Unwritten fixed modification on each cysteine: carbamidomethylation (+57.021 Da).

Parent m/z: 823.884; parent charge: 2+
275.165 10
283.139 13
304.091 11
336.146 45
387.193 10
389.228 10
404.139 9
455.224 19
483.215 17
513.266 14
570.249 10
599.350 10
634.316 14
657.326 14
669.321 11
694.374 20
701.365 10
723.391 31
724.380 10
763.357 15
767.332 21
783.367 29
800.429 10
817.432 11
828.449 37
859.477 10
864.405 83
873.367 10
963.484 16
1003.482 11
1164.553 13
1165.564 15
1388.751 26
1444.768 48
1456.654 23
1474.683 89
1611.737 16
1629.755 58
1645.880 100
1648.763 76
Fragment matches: 275.165 (y2+), 634.316 (y5+), 763.357 (y6+), 864.405 (y7+), 963.484 (y8+), 1164.553 (y10+), 1474.683 (y12+), 336.146 (b3+), 483.215 (b4+), 570.249 (b5+), 783.367 (b7+), 1456.654 (y12-H2O+), 455.224 (a4+), 1165.564 (y10+ isotope)
Interpretation: TAYFSNVTEDMLQK
ID confidence: 99%
Molecular formula: C72H111N17O25S
Calculated monoisotopic mass: 1645.7658 Da
Matched intensity: 40%
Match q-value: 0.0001

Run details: Proteolysis: trypsin.